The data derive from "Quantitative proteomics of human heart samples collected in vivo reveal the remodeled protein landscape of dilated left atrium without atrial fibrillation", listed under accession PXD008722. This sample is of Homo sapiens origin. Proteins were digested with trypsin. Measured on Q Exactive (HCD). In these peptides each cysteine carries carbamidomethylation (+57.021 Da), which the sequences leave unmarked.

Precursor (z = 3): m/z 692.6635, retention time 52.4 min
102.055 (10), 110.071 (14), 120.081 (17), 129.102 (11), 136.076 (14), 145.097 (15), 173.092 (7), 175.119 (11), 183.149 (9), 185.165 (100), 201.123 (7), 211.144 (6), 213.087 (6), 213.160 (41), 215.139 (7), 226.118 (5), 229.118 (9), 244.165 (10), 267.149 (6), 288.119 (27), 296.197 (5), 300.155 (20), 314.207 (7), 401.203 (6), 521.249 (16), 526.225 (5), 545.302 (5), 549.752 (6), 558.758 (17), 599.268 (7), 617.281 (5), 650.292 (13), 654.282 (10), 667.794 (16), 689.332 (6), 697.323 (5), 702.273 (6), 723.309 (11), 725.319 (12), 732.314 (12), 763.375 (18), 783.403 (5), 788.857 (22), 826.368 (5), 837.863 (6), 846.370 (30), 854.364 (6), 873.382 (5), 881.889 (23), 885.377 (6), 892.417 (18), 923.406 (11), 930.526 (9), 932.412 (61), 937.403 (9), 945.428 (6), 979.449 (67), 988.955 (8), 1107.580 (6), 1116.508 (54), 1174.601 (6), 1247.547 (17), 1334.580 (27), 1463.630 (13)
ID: VLTADLESMHSELENMTR
Probability correct: 0.99
Calculated monoisotopic mass: 2074.9663 Da; Error: +1.1 ppm; Share of listed intensity explained: 79%; Cleavages seen: 15 of 17; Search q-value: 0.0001; Neutral mass: 2074.969 Da; Stretches of unproven order: N15-T17
Ions assigned: immonium E = 102.055; immonium H = 110.071; internal TA-CO = 145.097; internal TA = 173.092; y1 = 175.119; a2 = 185.165; internal DL-CO = 201.123; b2 = 213.160; internal LT = 215.139; internal DL = 229.118; internal TAD = 288.119; b3-H2O = 296.197; internal ADL = 300.155; b3 = 314.207; internal LTAD = 401.203; y4 = 521.249; y9-H2O++ = 549.752; y9++ = 558.758; y5 = 650.292; y11++ = 667.794; y12-H2O++ = 723.309; y12++ = 732.314; y6 = 763.375; y13++ = 788.857; y14-NH3++ = 837.863; y14++ = 846.370; y15-NH3++ = 873.382; y15++ = 881.889; y7 = 892.417; y16-H2O++ = 923.406; y16++ = 932.412; y8 = 979.449; y17++ = 988.955; y9 = 1116.508; y10 = 1247.547; y11 = 1334.580; y12 = 1463.630